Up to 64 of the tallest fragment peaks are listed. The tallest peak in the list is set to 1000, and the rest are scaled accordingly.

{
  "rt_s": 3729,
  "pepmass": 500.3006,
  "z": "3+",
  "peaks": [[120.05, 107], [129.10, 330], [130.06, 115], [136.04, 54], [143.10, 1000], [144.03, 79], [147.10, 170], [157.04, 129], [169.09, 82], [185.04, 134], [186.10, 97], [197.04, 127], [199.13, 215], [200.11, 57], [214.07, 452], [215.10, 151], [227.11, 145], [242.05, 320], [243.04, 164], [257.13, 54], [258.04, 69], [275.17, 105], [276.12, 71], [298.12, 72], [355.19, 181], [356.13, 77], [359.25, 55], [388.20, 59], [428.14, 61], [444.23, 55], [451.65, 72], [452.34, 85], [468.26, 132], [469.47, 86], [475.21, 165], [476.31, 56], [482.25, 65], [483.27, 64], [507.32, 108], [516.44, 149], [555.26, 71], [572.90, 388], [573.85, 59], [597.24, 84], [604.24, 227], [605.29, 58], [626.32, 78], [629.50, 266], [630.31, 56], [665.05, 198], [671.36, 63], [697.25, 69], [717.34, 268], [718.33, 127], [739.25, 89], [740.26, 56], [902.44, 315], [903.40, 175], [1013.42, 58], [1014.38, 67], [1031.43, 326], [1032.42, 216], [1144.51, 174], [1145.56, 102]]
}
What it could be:
  (cam)-LAILEGQLESIKK, very likely, 85%
  another sequence or form, long shot, 15%
Formula: C67H119N17O21
Monoisotopic mass: 1497.8766 Da
Explained intensity: 68%
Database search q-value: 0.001
Protein match: Uncharacterized protein (A0A913WWE5)
Residues the ladder does not order: G6-Q7
Identified fragments: y1 = 147.10, y2 = 275.17, y3 = 388.20, y4 = 475.21, y5 = 604.24, y6 = 717.34, y6 2+ = 359.25, y8 = 902.44, y8 2+ = 451.65, y9 = 1031.43, y9 2+ = 516.44, y10 = 1144.51, y10 2+ = 572.90, y11 2+ = 629.50, y12 2+ = 665.05, b2 = 242.05, b3 = 355.19, b4 = 468.26, b5 = 597.24, y1-H2O = 129.10, y2-H2O = 257.13, y2-NH3 = 258.04, y9-H2O 2+ = 507.32, a1 = 143.10, a2 = 214.07, y4 isotope = 476.31, y5 isotope = 605.29, y6 isotope = 718.33, y8 isotope = 903.40, y9 isotope = 1032.42, y10 isotope = 1145.56

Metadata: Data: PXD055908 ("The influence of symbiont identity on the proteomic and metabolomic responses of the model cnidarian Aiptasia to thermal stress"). Sample origin: Exaiptasia diaphana. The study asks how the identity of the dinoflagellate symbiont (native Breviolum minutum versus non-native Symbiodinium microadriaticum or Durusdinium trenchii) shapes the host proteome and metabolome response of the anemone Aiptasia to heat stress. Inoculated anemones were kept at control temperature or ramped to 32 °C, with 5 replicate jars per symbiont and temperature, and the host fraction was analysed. Conditions of this sample: material: host tissue fraction (symbionts removed). Enzymatic digestion was performed using trypsin. Mass spectrometer Orbitrap Fusion Lumos, fragmentation HCD. Fragment masses are of low resolution, good to about 0.5 m/z.